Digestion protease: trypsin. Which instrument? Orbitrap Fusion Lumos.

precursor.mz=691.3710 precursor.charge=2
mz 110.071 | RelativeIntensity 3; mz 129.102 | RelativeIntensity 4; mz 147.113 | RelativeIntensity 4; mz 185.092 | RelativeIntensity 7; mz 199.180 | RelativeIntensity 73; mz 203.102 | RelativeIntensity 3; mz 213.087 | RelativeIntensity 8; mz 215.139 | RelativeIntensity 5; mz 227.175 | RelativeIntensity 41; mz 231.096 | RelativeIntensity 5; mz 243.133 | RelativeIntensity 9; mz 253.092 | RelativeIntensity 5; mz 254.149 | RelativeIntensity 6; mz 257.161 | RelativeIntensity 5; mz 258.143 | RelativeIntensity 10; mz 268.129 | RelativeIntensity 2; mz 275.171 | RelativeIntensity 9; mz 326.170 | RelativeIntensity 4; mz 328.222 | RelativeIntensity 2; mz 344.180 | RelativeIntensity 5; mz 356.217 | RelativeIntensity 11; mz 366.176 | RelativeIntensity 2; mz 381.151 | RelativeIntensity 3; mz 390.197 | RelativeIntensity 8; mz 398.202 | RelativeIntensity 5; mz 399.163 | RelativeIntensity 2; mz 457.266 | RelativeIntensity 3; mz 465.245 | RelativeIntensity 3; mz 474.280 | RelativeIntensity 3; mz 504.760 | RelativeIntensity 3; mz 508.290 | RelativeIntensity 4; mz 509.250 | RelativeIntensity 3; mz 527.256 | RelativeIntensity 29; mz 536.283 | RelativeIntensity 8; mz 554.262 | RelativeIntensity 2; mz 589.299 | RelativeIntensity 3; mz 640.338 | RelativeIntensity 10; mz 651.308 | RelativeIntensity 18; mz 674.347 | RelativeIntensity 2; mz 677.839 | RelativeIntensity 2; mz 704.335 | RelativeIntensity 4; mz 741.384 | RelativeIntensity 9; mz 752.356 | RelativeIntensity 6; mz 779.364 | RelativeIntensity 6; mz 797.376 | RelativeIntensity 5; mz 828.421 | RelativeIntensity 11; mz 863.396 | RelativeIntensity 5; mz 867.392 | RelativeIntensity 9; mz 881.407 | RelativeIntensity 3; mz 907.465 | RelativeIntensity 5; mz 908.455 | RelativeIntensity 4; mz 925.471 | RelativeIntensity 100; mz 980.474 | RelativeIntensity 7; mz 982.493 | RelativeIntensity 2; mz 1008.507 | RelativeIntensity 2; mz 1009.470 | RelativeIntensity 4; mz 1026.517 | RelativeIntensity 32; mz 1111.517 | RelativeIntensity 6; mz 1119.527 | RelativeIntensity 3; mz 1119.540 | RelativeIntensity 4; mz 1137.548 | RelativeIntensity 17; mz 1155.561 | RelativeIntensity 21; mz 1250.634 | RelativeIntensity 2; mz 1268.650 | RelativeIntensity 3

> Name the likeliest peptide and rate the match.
{"LLETPSTLHDQK": 0.99}

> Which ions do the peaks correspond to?
imm H = 110.07; y1-H2O+ = 129.10; y1+ = 147.11; internal-PS = 185.09; a2+ = 199.18; internal-ET-CO = 203.10; internal-ET-H2O = 213.09; internal-TL = 215.14; b2+ = 227.18; internal-ET = 231.10; internal-LE = 243.13; internal-HD = 253.09; y2-H2O+ = 257.16; y2-NH3+ = 258.14; y2+ = 275.17; internal-LET-H2O = 326.17; a3+ = 328.22; internal-LET = 344.18; b3+ = 356.22; internal-LHD = 366.18; internal-HDQ = 381.15; y3+ = 390.20; b4+ = 457.27; y9-H2O++ = 504.76; y4-H2O+ = 509.25; y4+ = 527.26; internal-PSTLH = 536.28; y5+ = 640.34; internal-PSTLHD = 651.31; y6+ = 741.38; y7+ = 828.42; y8-H2O+ = 907.47; y8+ = 925.47; y9-H2O+ = 1008.51; y9+ = 1026.52; y10-H2O+ = 1137.55; y10+ = 1155.56; y11-H2O+ = 1250.63; y11+ = 1268.65

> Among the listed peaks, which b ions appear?
b2, b3 and b4.